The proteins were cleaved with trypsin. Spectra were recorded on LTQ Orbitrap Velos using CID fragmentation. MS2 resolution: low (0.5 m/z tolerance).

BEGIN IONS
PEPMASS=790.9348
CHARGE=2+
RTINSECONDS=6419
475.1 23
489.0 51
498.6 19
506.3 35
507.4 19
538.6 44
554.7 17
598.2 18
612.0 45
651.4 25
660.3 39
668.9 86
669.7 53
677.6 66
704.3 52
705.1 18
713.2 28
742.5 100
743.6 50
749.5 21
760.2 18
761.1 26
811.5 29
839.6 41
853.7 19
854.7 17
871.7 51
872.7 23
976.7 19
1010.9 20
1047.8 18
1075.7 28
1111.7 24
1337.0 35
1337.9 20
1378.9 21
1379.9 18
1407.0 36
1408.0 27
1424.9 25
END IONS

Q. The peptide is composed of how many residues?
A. Peptide length = 14 residues.

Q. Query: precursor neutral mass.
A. 1579.855 Da, where the mass equals 2 times (m/z − 1.00728).

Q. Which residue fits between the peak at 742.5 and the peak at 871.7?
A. They sit 129.2 apart, and that matches glutamate (E) (residue mass 129.0).

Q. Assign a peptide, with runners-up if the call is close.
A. GVAPQTREHVFLAR [99%]

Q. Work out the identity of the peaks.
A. 489.0 -> b9(2+); 506.3 -> y4; 538.6 -> b10(2+); 612.0 -> b11(2+); 677.6 -> y11(2+); 704.3 -> b13(2+) or y12-H2O(2+); 713.2 -> y12(2+); 742.5 -> y6; 743.6 -> y6 iso1; 839.6 -> b8; 853.7 -> y7-H2O; 871.7 -> y7; 872.7 -> y7 iso1; 976.7 -> b9; 1047.8 -> a10; 1075.7 -> b10; 1111.7 -> y9-NH3; 1378.9 -> a13; 1407.0 -> b13; 1408.0 -> b13 iso1; 1424.9 -> y12

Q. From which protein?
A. Elongation factor 1-alpha (tuf, A0A6C0USX6), residues 120 to 133 (not unique: other genes encoding it, 1).

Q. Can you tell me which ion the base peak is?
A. The ion observed at m/z 742.5 is y6. It represents the last 6 residues (HVFLAR), charge 1+.